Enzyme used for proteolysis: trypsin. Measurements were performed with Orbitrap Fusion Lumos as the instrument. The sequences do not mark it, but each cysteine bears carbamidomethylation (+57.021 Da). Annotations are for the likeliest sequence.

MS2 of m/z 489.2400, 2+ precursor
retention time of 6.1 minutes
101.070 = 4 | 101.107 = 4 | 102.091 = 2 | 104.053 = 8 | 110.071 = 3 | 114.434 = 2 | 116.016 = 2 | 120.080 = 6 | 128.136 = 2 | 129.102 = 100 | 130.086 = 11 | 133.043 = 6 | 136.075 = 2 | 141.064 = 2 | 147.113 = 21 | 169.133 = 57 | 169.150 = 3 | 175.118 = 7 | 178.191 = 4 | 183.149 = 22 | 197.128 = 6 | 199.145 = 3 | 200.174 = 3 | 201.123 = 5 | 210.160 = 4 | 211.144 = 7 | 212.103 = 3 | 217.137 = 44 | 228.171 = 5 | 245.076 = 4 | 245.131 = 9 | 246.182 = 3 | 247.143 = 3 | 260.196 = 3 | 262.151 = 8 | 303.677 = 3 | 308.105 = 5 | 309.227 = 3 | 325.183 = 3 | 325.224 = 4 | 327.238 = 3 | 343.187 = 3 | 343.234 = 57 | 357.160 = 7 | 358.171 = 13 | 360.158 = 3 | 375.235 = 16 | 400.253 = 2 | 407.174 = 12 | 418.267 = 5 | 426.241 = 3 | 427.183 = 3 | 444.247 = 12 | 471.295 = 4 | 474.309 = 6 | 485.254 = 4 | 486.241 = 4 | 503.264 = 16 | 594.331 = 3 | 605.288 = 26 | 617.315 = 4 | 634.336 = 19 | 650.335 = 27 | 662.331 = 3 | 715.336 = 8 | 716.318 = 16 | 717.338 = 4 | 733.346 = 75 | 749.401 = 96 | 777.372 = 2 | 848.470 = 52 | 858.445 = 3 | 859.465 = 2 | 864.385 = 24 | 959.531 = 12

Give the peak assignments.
{"y6": 733.346, "a2": 217.137, "y5": 605.288, "y7": 864.385, "y3": 375.235, "y6-18^2": 358.171, "b2": 245.131, "y2": 262.151, "y6-18": 715.336, "imm. M": 104.053, "y1": 175.118, "imm. Q": 101.070}

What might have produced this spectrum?
LMQDDISR, probability 99%

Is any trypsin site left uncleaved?
No.

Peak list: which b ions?
b2.

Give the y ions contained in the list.
y1, y2, y3, y5, y6 and y7.